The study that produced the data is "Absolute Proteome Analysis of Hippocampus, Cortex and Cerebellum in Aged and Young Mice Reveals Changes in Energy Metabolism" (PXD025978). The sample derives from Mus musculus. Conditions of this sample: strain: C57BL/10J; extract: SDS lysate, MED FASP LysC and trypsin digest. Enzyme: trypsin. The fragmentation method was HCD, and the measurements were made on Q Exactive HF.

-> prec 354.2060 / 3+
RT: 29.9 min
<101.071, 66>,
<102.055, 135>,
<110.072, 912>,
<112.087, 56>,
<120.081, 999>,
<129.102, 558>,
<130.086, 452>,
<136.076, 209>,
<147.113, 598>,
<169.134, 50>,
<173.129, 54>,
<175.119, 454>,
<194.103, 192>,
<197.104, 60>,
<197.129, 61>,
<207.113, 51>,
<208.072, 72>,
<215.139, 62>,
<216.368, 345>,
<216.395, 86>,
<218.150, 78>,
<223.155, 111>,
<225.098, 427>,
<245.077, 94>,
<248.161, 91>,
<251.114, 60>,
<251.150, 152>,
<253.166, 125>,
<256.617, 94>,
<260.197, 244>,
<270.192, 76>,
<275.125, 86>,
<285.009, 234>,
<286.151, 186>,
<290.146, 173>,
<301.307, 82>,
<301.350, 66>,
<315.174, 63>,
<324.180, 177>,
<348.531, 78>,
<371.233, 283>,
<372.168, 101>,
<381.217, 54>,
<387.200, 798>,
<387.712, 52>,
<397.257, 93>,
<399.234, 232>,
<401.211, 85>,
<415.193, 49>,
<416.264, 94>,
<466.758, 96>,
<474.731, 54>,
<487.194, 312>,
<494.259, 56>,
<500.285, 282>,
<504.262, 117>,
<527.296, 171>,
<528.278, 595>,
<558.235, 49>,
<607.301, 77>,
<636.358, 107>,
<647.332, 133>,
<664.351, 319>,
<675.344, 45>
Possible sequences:
1. REIQHHLK, 0.99
Molecular formula: C46H77N17O12
Share of listed intensity explained: 36%
From protein: Endophilin-A1 (Sh3gl2, Q62420)
Taxon: Mus musculus
Interpreted peaks: 110.072: immonium H, 147.113: y1, 129.102: y1-H2O, 130.086: y1-NH3, 664.351: b5, 260.197: y2, 399.234: b3, 286.151: b2, 527.296: b4, 102.055: immonium E, 647.332: b5-NH3, 636.358: a5, 397.257: y3, 401.211: b6²⁺, 348.531: p-NH3³⁺, 101.071: immonium Q, 112.087: immonium R-NH3